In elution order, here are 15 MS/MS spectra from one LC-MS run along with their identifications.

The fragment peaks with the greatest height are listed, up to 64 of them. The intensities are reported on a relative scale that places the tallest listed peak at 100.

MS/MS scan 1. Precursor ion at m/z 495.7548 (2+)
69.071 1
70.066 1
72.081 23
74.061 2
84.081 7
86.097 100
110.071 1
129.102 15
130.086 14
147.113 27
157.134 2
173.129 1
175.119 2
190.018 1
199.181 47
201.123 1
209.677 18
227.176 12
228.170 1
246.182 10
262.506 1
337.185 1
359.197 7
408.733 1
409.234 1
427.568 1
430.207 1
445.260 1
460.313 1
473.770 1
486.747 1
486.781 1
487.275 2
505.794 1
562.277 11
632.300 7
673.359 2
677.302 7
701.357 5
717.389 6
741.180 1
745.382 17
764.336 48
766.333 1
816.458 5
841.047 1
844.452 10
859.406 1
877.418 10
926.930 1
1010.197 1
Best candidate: ILSDC[Carbamidomethyl]LNR (99%)
Mass error: -1.4 ppm; Matched intensity: 55%; Taxon: Synechocystis sp.
Annotated peaks: 86.097 -> imm(L/I); 173.129 -> LS-28 internal; 175.119 -> y_1; 199.181 -> a_2; 201.123 -> LS internal; 227.176 -> b_2; 430.207 -> y_7-18^2; 486.747 -> precursor-18^2; 562.277 -> y_4; 677.302 -> y_5; 764.336 -> y_6; 859.406 -> y_7-18; 877.418 -> y_7

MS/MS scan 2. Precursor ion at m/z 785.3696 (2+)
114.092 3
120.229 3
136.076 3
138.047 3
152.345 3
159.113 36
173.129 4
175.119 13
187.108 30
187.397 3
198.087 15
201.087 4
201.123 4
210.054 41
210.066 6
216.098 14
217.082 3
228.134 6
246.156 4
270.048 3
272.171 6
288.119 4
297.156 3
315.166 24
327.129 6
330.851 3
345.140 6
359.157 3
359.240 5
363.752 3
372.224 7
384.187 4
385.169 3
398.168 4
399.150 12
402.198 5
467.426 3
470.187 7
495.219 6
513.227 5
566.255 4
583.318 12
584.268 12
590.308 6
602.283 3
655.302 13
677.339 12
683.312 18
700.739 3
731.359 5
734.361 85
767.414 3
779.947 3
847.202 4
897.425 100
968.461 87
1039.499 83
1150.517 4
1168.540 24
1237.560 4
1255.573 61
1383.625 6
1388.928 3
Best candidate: SVQSEAAYGSAC[Carbamidomethyl]LAR (99%)
Mass error: -0.4 ppm; Matched intensity: 81%; Taxon: Synechocystis sp.
Annotated peaks: 136.076 -> imm(Y); 159.113 -> a_2; 175.119 -> y_1; 187.108 -> b_2; 198.087 -> QS-18 internal; 201.087 -> EA internal; 216.098 -> QS internal; 217.082 -> SE internal; 228.134 -> VQ internal; 246.156 -> y_2; 288.119 -> SEA internal; 297.156 -> b_3-18; 315.166 -> b_3; 327.129 -> QSE-18 internal; 345.140 -> QSE internal; 359.157 -> SEAA internal; 359.240 -> y_3; 384.187 -> b_4-18; 385.169 -> b_4-17; 402.198 -> b_4; 513.227 -> b_5-18; 584.268 -> b_6-18; 590.308 -> y_5; 602.283 -> b_6; 655.302 -> b_7-18; 677.339 -> y_6; 683.312 -> y_13-18^2; 734.361 -> y_7; 897.425 -> y_8; 968.461 -> y_9; 1039.499 -> y_10; 1168.540 -> y_11; 1237.560 -> y_12-18; 1255.573 -> y_12; 1383.625 -> y_13

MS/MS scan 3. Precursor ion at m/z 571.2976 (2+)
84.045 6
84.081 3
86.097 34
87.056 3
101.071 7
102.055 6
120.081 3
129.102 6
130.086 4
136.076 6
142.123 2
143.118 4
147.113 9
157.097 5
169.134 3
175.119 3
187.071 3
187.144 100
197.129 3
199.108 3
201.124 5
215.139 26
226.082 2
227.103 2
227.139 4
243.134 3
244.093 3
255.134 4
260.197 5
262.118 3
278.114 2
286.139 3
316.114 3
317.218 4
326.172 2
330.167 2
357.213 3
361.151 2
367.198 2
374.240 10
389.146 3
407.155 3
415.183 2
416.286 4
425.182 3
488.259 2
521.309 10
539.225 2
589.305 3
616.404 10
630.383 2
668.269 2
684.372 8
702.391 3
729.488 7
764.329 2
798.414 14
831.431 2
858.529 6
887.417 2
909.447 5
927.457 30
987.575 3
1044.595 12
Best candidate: TLENYFNIK (99%)
Mass error: -0.8 ppm; Matched intensity: 72%; Taxon: Synechocystis sp.
Annotated peaks: 84.045 -> imm(E-18); 84.081 -> imm(K-17); 86.097 -> imm(L/I); 87.056 -> imm(N); 102.055 -> imm(E); 120.081 -> imm(F); 129.102 -> y_1-18; 130.086 -> y_1-17; 136.076 -> imm(Y); 147.113 -> y_1; 187.144 -> a_2; 197.129 -> b_2-18; 215.139 -> b_2; 226.082 -> EN-18 internal; 243.134 -> LE internal; 244.093 -> EN internal; 260.197 -> y_2; 262.118 -> FN internal; 278.114 -> NY internal; 326.172 -> b_3-18; 357.213 -> y_3-17; 374.240 -> y_3; 389.146 -> ENY-18 internal; 407.155 -> ENY internal; 425.182 -> NYF internal; 521.309 -> y_4; 539.225 -> NYFN internal; 684.372 -> y_5; 798.414 -> y_6; 909.447 -> y_7-18; 927.457 -> y_7

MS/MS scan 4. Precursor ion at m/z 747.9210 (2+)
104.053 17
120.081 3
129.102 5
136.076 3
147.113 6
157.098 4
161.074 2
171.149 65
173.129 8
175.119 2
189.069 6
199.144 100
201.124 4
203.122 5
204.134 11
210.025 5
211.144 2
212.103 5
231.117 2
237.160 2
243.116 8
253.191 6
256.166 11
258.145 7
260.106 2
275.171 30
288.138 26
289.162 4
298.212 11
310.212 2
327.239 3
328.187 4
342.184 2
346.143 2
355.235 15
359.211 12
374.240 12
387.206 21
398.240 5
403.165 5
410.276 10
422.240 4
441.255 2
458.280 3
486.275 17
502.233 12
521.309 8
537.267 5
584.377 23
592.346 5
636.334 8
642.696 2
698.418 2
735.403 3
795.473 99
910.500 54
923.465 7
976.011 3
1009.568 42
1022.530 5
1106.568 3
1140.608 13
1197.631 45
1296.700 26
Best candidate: VVVGMVDPNPLVAGK (99%)
Mass error: -0.1 ppm; Matched intensity: 85%; Taxon: Synechocystis sp.
Annotated peaks: 104.053 -> imm(M); 129.102 -> y_1-18; 147.113 -> y_1; 157.098 -> VG internal; 161.074 -> GM-28 internal; 171.149 -> a_2; 189.069 -> GM internal; 199.144 -> b_2; 203.122 -> MV-28 internal; 204.134 -> y_2; 211.144 -> PL internal; 212.103 -> PN internal; 231.117 -> MV internal; 256.166 -> VVG internal; 258.145 -> y_3-17; 275.171 -> y_3; 288.138 -> VGM internal; 298.212 -> b_3; 310.212 -> PLV internal; 327.239 -> a_4; 346.143 -> MVD internal; 355.235 -> b_4; 374.240 -> y_4; 387.206 -> VVGM internal; 398.240 -> y_8^2; 403.165 -> GMVD internal; 422.240 -> PNPL internal; 458.280 -> a_5; 486.275 -> b_5; 521.309 -> PNPLV internal; 584.377 -> y_6; 592.346 -> PNPLVA internal; 698.418 -> y_7; 795.473 -> y_8; 910.500 -> y_9; 1009.568 -> y_10; 1140.608 -> y_11; 1197.631 -> y_12; 1296.700 -> y_13

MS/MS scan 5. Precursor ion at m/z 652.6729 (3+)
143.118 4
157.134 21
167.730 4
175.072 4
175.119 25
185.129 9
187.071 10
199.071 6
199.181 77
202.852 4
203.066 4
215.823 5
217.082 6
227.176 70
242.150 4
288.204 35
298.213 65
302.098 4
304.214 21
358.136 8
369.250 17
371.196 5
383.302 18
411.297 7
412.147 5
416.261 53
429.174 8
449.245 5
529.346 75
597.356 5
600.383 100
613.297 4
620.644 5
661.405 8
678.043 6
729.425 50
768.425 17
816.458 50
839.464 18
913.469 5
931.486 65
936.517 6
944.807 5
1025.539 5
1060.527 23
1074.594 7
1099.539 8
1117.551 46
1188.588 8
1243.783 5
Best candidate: LLAIADGNAGEDSEALQLR (99%)
Mass error: +0.5 ppm; Matched intensity: 90%; Taxon: Synechocystis sp.
Annotated peaks: 157.134 -> LA-28 internal; 175.072 -> DS-28 internal; 175.119 -> y_1; 185.129 -> LA internal; 187.071 -> AD internal; 199.071 -> SE-18 internal; 199.181 -> a_2; 203.066 -> DS internal; 217.082 -> SE internal; 227.176 -> b_2; 242.150 -> LQ internal; 288.204 -> y_2; 298.213 -> b_3; 302.098 -> GED internal; 358.136 -> ADGN internal; 369.250 -> LAIA internal; 371.196 -> AIAD internal; 383.302 -> a_4; 411.297 -> b_4; 416.261 -> y_3; 529.346 -> y_4; 597.356 -> b_6; 600.383 -> y_5; 729.425 -> y_6; 768.425 -> b_8; 816.458 -> y_7; 839.464 -> b_9; 913.469 -> y_8-18; 931.486 -> y_8; 1060.527 -> y_9; 1099.539 -> y_10-18; 1117.551 -> y_10; 1188.588 -> y_11

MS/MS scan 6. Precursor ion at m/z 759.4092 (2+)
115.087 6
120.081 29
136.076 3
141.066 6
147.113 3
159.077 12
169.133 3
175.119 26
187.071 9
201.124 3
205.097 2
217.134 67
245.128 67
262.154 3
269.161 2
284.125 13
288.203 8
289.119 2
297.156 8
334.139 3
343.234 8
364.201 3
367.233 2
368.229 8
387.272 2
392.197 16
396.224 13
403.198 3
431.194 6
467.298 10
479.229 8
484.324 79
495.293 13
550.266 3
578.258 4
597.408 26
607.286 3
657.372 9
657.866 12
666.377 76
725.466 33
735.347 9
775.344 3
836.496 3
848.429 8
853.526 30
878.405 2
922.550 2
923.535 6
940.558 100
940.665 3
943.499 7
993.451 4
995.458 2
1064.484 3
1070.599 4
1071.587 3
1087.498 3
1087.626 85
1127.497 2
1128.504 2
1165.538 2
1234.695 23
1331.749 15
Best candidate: GEPFFSQQLPVLR (99%)
Mass error: +0.0 ppm; Matched intensity: 86%; Taxon: Synechocystis sp.
Annotated peaks: 120.081 -> imm(F); 159.077 -> a_2; 175.119 -> y_1; 187.071 -> b_2; 217.134 -> PF-28 internal; 245.128 -> PF internal; 284.125 -> b_3; 288.203 -> y_2; 387.272 -> y_3; 392.197 -> PFF internal; 403.198 -> a_4; 431.194 -> b_4; 467.298 -> y_4-17; 479.229 -> PFFS internal; 484.324 -> y_4; 550.266 -> a_5; 578.258 -> b_5; 597.408 -> y_5; 607.286 -> PFFSQ internal; 657.372 -> y_11-18^2; 657.866 -> y_11-17^2; 666.377 -> y_11^2; 725.466 -> y_6; 735.347 -> PFFSQQ internal; 775.344 -> b_7-18; 836.496 -> y_7-17; 853.526 -> y_7; 922.550 -> y_8-18; 923.535 -> y_8-17; 940.558 -> y_8; 1070.599 -> y_9-17; 1087.626 -> y_9; 1234.695 -> y_10; 1331.749 -> y_11

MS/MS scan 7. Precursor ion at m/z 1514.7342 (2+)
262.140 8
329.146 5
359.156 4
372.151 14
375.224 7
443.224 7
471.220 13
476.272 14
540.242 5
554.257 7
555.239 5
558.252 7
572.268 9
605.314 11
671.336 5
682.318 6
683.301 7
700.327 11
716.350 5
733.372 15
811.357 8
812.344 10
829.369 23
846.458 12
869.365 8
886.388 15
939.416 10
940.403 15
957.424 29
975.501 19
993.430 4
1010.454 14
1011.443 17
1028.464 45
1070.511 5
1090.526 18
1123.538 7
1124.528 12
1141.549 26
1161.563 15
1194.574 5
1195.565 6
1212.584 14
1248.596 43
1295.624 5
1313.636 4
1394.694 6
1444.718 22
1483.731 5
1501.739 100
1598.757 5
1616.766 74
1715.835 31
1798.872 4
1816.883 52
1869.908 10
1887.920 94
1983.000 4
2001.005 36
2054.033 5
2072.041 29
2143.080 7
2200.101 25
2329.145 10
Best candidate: AANDVTQEGAAIATVDGPVSADELQETLDK (99%)
Mass error: +0.6 ppm; Matched intensity: 98%; Taxon: Synechocystis sp.
Annotated peaks: 262.140 -> y_2; 329.146 -> NDV internal; 359.156 -> TQE internal; 372.151 -> b_4; 375.224 -> y_3; 443.224 -> a_5; 471.220 -> b_5; 476.272 -> y_4; 554.257 -> b_6-18; 555.239 -> b_6-17; 572.268 -> b_6; 605.314 -> y_5; 682.318 -> b_7-18; 683.301 -> b_7-17; 700.327 -> b_7; 716.350 -> y_6-17; 733.372 -> y_6; 811.357 -> b_8-18; 812.344 -> b_8-17; 829.369 -> b_8; 846.458 -> y_7; 869.365 -> b_9-17; 886.388 -> b_9; 939.416 -> b_10-18; 940.403 -> b_10-17; 957.424 -> b_10; 975.501 -> y_8; 1010.454 -> b_11-18; 1011.443 -> b_11-17; 1028.464 -> b_11; 1090.526 -> y_9; 1123.538 -> b_12-18; 1124.528 -> b_12-17; 1141.549 -> b_12; 1161.563 -> y_10; 1194.574 -> b_13-18; 1195.565 -> b_13-17; 1212.584 -> b_13; 1248.596 -> y_11; 1295.624 -> b_14-18; 1313.636 -> b_14; 1394.694 -> b_15-18; 1444.718 -> y_13; 1483.731 -> y_14-18; 1501.739 -> y_14; 1598.757 -> y_15-18; 1616.766 -> y_15; 1715.835 -> y_16; 1798.872 -> y_17-18; 1816.883 -> y_17; 1869.908 -> y_18-18; 1887.920 -> y_18; 1983.000 -> y_19-18; 2001.005 -> y_19; 2054.033 -> y_20-18; 2072.041 -> y_20; 2143.080 -> y_21; 2200.101 -> y_22; 2329.145 -> y_23

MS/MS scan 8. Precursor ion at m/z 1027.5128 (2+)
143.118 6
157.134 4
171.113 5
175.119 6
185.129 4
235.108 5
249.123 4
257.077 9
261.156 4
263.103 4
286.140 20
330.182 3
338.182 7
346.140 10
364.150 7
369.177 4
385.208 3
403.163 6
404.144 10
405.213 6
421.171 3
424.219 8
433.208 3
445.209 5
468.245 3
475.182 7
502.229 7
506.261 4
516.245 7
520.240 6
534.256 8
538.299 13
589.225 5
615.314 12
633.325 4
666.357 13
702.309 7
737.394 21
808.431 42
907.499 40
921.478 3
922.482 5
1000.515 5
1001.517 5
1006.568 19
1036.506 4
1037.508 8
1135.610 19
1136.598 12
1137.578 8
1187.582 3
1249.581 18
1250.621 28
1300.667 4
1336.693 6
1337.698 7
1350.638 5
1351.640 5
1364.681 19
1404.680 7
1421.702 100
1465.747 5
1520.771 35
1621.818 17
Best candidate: GIDFTVGNDEVVAAQSLYR (99%)
Mass error: -0.3 ppm; Matched intensity: 66%; Taxon: Synechocystis sp.
Annotated peaks: 143.118 -> a_2; 171.113 -> b_2; 175.119 -> y_1; 235.108 -> DF-28 internal; 249.123 -> FT internal; 263.103 -> DF internal; 286.140 -> b_3; 338.182 -> y_2; 346.140 -> DFT-18 internal; 364.150 -> DFT internal; 405.213 -> a_4; 433.208 -> b_4; 506.261 -> a_5; 516.245 -> b_5-18; 534.256 -> b_5; 538.299 -> y_4; 615.314 -> b_6-18; 633.325 -> b_6; 666.357 -> y_5; 737.394 -> y_6; 808.431 -> y_7; 907.499 -> y_8; 1006.568 -> y_9; 1135.610 -> y_10; 1364.681 -> y_12; 1404.680 -> y_13-17; 1421.702 -> y_13; 1520.771 -> y_14; 1621.818 -> y_15

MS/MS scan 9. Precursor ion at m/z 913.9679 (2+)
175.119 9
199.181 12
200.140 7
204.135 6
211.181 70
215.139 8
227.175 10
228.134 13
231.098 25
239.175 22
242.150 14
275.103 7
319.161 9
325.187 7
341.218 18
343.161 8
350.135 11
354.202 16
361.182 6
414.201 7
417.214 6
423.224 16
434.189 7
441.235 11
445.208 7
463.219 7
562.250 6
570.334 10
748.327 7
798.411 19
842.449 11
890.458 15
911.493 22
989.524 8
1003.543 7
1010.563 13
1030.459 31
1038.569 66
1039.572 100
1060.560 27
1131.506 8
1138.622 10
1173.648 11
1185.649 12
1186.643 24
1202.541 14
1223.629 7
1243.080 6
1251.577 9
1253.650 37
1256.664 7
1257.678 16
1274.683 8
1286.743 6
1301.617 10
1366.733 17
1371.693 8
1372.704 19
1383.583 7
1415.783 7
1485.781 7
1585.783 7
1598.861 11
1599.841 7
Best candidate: LQFNTSFSGEDLLVTR (90%)
Mass error: +0.1 ppm; Matched intensity: 5%; Taxon: Synechocystis sp.
Annotated peaks: 175.119 -> y_1; 242.150 -> b_2; 989.524 -> y_9; 1223.629 -> y_11; 1585.783 -> y_14
Probably co-isolated: LINLDAFPVGTNPANIR [z=2] - 227.175 -> b_2; 341.218 -> b_3; 570.334 -> y_5; 842.449 -> y_8; 1038.569 -> y_10; 1371.693 -> y_13

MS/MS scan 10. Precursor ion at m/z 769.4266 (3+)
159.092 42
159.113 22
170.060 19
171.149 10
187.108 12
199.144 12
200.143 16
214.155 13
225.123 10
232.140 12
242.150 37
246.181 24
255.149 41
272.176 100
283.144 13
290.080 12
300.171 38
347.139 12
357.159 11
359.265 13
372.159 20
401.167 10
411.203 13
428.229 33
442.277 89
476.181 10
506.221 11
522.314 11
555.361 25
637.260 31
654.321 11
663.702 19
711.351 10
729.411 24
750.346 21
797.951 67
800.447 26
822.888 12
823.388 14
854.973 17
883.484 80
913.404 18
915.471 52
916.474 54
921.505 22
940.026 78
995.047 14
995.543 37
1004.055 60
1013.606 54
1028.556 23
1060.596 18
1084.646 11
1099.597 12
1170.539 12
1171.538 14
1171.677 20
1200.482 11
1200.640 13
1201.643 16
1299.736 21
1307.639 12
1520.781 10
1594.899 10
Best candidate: WLQLGNPWEIARPESAVLVK (90%)
Mass error: -0.1 ppm; Matched intensity: 43%; Taxon: Synechocystis sp.
Annotated peaks: 159.092 -> imm(W); 214.155 -> LQ-28 internal; 242.150 -> LQ internal; 246.181 -> y_2; 272.176 -> a_2; 300.171 -> b_2; 359.265 -> y_3; 411.203 -> b_3-17; 428.229 -> b_3; 797.951 -> y_14^2; 854.973 -> y_15^2; 883.484 -> y_16^2; 940.026 -> y_17^2; 995.047 -> y_18-18^2; 995.543 -> y_18-17^2; 1004.055 -> y_18^2; 1060.596 -> y_19^2; 1594.899 -> y_14

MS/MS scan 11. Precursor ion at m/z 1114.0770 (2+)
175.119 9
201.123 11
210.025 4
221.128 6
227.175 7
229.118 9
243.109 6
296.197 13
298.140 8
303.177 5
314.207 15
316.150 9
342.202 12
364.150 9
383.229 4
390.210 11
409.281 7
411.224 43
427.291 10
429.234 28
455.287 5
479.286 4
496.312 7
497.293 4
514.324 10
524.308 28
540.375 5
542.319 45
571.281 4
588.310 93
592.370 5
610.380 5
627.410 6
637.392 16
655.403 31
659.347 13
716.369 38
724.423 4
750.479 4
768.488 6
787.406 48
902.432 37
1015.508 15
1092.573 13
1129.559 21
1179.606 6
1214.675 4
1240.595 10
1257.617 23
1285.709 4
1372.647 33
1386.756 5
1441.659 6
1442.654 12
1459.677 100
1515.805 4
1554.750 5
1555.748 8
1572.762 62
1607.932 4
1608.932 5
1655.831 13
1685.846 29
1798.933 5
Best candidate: IDLSLLLSDQNLDAGAPTSQR (99%)
Mass error: -4.4 ppm; Matched intensity: 86%; Taxon: Synechocystis sp.
Annotated peaks: 175.119 -> y_1; 201.123 -> a_2; 227.175 -> LL internal; 229.118 -> b_2; 243.109 -> QN internal; 298.140 -> DLS-18 internal; 303.177 -> y_2; 314.207 -> a_3; 316.150 -> DLS internal; 342.202 -> b_3; 390.210 -> y_3; 411.224 -> b_4-18; 427.291 -> LSLL internal; 429.234 -> b_4; 514.324 -> a_5; 524.308 -> b_5-18; 542.319 -> b_5; 571.281 -> y_5-17; 588.310 -> y_5; 627.410 -> a_6; 637.392 -> b_6-18; 655.403 -> b_6; 659.347 -> y_6; 716.369 -> y_7; 750.479 -> b_7-18; 768.488 -> b_7; 787.406 -> y_8; 902.432 -> y_9; 1015.508 -> y_10; 1129.559 -> y_11; 1240.595 -> y_12-17; 1257.617 -> y_12; 1372.647 -> y_13; 1441.659 -> y_14-18; 1442.654 -> y_14-17; 1459.677 -> y_14; 1554.750 -> y_15-18; 1555.748 -> y_15-17; 1572.762 -> y_15; 1685.846 -> y_16; 1798.933 -> y_17

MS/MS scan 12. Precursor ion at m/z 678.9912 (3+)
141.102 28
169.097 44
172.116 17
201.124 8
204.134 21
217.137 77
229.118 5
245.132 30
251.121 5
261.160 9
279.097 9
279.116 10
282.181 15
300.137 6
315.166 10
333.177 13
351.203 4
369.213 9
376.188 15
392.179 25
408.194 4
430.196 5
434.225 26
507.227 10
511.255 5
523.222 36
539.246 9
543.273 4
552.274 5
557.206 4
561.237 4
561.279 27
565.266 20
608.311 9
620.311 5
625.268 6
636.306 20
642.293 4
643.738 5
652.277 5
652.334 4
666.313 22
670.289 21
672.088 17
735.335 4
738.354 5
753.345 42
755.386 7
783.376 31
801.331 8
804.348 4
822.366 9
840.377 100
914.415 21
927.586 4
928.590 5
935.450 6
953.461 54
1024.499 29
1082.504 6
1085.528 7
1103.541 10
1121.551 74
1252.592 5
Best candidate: MIYDIFMPALSSTMTEGK (99%)
Mass error: +0.3 ppm; Matched intensity: 86%; Taxon: Synechocystis sp.
Annotated peaks: 141.102 -> PA-28 internal; 169.097 -> PA internal; 201.124 -> LS internal; 204.134 -> y_2; 217.137 -> a_2; 229.118 -> DI internal; 245.132 -> b_2; 251.121 -> FM-28 internal; 261.160 -> IF internal; 279.097 -> YD internal; 279.116 -> FM internal; 282.181 -> PAL internal; 300.137 -> MPA internal; 315.166 -> y_3-18; 333.177 -> y_3; 369.213 -> PALS internal; 376.188 -> DIF internal; 392.179 -> IYD internal; 408.194 -> b_3; 434.225 -> y_4; 507.227 -> DIFM internal; 523.222 -> b_4; 539.246 -> YDIF internal; 552.274 -> y_11-18^2; 561.279 -> y_11^2; 565.266 -> y_5; 608.311 -> a_5; 636.306 -> b_5; 666.313 -> y_6; 735.335 -> y_7-18; 753.345 -> y_7; 783.376 -> b_6; 822.366 -> y_8-18; 840.377 -> y_8; 914.415 -> b_7; 935.450 -> y_9-18; 953.461 -> y_9; 1024.499 -> y_10; 1082.504 -> b_9; 1103.541 -> y_11-18; 1121.551 -> y_11; 1252.592 -> y_12

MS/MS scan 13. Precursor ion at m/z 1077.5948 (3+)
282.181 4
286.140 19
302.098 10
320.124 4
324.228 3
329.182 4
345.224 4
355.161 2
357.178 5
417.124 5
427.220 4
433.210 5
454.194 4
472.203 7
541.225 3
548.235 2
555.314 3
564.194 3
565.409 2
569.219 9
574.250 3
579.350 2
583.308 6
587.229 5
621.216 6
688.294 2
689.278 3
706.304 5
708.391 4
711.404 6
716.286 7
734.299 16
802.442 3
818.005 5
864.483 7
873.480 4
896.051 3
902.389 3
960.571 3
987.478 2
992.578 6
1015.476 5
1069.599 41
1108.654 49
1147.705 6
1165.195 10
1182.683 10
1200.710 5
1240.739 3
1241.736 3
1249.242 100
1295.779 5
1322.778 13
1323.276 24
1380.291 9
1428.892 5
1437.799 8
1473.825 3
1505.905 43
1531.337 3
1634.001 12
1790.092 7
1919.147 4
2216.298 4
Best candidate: GLDADDFPALPTVEGVKPLLLPVATLNEGLR (99%)
Mass error: +0.8 ppm; Matched intensity: 84%; Taxon: Synechocystis sp.
Annotated peaks: 282.181 -> PAL internal; 286.140 -> b_3; 302.098 -> DAD internal; 324.228 -> PLL internal; 329.182 -> a_4; 345.224 -> y_3; 357.178 -> b_4; 417.124 -> DADD internal; 427.220 -> PTVE internal; 454.194 -> b_5-18; 472.203 -> b_5; 569.219 -> b_6-18; 579.350 -> PALPTV internal; 583.308 -> PTVEGV internal; 587.229 -> b_6; 706.304 -> a_7; 716.286 -> b_7-18; 734.299 -> b_7; 802.442 -> y_7; 873.480 -> y_8; 902.389 -> b_9; 987.478 -> a_10; 1015.476 -> b_10; 1069.599 -> y_10; 1108.654 -> y_21^2; 1165.195 -> y_22^2; 1182.683 -> y_11; 1200.710 -> y_23^2; 1240.739 -> y_24-17^2; 1249.242 -> y_24^2; 1295.779 -> y_12; 1322.778 -> y_25^2; 1323.276 -> y_25^2 iso1; 1380.291 -> y_26^2; 1437.799 -> y_27^2; 1505.905 -> y_14; 1634.001 -> y_15; 1790.092 -> y_17; 1919.147 -> y_18; 2216.298 -> y_21

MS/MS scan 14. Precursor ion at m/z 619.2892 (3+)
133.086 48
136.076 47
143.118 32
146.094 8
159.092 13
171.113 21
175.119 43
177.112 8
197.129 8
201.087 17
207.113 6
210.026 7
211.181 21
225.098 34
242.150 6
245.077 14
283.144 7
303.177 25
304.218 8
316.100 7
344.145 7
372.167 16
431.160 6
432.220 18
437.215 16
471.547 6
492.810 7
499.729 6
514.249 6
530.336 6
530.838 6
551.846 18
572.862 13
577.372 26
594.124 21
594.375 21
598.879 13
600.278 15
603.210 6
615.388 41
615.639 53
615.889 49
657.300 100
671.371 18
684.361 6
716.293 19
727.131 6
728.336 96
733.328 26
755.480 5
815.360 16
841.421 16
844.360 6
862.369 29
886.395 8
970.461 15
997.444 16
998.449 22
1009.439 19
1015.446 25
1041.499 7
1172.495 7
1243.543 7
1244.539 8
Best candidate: GLDEVVAYFEDWEGAR (99%)
Mass error: +1.8 ppm; Matched intensity: 27%; Taxon: Synechocystis sp.
Annotated peaks: 136.076 -> imm(Y); 143.118 -> a_2; 159.092 -> imm(W); 171.113 -> b_2; 175.119 -> y_1; 303.177 -> y_3; 344.145 -> DEV internal; 432.220 -> y_4; 514.249 -> b_5; 600.278 -> y_15^3; 684.361 -> b_7; 733.328 -> y_6; 844.360 -> y_7-18; 862.369 -> y_7; 1009.439 -> y_8; 1172.495 -> y_9; 1243.543 -> y_10; 1244.539 -> y_10 iso1

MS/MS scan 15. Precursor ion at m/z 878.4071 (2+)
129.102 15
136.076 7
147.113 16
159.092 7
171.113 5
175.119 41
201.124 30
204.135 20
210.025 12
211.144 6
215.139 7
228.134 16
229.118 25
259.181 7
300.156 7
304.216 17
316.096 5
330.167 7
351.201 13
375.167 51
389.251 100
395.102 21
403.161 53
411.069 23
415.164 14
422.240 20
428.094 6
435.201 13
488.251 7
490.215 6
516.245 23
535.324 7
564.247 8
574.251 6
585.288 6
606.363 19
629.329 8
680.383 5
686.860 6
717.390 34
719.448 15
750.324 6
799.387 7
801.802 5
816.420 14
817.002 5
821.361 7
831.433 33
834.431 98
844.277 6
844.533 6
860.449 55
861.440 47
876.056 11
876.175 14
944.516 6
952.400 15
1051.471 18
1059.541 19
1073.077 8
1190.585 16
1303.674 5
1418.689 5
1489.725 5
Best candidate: DIFDTLVMAWEAGC[Carbamidomethyl]K (90%)
Mass error: -0.6 ppm; Matched intensity: 15%; Taxon: Synechocystis sp.
Annotated peaks: 129.102 -> y_1-18; 147.113 -> y_1; 159.092 -> imm(W); 201.124 -> a_2; 229.118 -> b_2; 435.201 -> y_4; 564.247 -> y_5; 574.251 -> b_5-18; 750.324 -> y_6; 821.361 -> y_7; 952.400 -> y_8; 1051.471 -> y_9

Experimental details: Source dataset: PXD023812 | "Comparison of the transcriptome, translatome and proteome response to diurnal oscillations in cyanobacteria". Sampled organism(s): Synechocystis sp. PCC 6803 substr. GT-I. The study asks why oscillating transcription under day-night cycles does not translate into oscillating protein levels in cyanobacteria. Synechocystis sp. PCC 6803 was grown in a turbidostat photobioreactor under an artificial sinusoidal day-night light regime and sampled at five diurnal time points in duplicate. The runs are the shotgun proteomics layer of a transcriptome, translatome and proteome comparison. Enzymatic digestion was performed using trypsin. How were the spectra acquired? On Q Exactive HF, using HCD.